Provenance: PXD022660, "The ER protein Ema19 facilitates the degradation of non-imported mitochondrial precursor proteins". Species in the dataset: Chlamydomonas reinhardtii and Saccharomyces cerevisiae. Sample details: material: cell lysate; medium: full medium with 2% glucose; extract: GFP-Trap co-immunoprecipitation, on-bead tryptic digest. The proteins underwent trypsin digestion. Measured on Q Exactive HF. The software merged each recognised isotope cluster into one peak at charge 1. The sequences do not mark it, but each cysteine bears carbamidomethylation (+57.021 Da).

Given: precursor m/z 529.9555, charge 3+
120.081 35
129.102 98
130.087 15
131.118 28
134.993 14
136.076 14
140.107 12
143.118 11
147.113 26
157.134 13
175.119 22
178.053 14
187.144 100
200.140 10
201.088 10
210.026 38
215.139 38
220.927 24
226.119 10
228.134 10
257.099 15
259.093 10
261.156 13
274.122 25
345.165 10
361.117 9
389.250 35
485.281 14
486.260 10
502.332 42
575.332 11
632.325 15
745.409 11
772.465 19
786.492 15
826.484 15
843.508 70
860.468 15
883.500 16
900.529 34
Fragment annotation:
- y1, 147.113
- y4, 389.250
- y5, 502.332
- y8, 786.492
- y9, 900.529
- b2, 274.122
- b3, 345.165
- y1-18, 129.102
- y1-17, 130.087
- y9-17, 883.500
- IGG internal, 228.134
- CAE internal, 361.117
Suggested sequence: LCAETLNGNIIGGKK
Confidence: 0.99
Other possibilities: n/a
Modifications: only the fixed ones; Error: -0.2 ppm; Intensity explained: 35%; Cleavages seen: 7 of 14; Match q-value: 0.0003; From protein: Pre-rRNA-processing protein ESF2 (ESF2, P53743); Order taken from the database: L1-C2, E4-L6, G8-I10, G12-K14